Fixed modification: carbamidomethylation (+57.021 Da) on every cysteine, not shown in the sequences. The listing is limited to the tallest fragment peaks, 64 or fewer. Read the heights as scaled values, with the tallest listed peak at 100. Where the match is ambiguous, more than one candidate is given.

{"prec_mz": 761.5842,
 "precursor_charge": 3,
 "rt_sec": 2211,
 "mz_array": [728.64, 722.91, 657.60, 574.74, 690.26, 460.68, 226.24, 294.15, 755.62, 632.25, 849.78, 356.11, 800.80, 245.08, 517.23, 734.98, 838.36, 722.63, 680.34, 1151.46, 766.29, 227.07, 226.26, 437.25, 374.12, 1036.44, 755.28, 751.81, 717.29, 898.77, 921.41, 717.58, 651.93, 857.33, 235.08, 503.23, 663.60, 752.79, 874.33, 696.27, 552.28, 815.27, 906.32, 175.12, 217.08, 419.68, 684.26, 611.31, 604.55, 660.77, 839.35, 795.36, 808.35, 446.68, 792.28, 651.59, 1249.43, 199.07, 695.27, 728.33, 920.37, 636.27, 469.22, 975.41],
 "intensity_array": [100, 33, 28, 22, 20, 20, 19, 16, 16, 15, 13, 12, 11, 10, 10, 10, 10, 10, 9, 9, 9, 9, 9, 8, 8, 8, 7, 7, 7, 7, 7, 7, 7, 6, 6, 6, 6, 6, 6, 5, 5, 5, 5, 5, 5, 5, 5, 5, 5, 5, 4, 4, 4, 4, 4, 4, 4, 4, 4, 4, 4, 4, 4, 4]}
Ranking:
#1 EDELS(+79.97)GGES(+79.97)S(+79.97)DVDADKDM(+15.99)K, 90%
Modified residues: phosphorylation on S5, phosphorylation on S9, phosphorylation on S10 and oxidation on M18; Molecular formula: C79H130N21O49P3S; Explained intensity: 18%; Backbone bonds with an ion: 7 of 18; Stretches of unproven order: E1-D2, G6-D11, D13-D17, M18-K19
Ion assignments: 217.08 (a2); 227.07 (b2-18); 245.08 (b2); 294.15 (y2); 356.11 (b3-18); 374.12 (b3); 419.68 (y7^2); 469.22 (y8^2); 766.29 (y14-98^2); 815.27 (y14^2); 838.36 (y7); 849.78 (y15-98^2); 898.77 (y15^2); 906.32 (y16-98^2)

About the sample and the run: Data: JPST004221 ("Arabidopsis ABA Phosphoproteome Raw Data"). This sample is of Arabidopsis thaliana origin. The sample: strain: Col-0; genotype: wild type; material: root; treatment: abscisic acid (ABA); dose: 50 µM; time: 0 min; extract: phosphopeptide enrichment (HAMMOC). The digest was prepared with trypsin. Instrument: Q Exactive (fragmentation by HCD).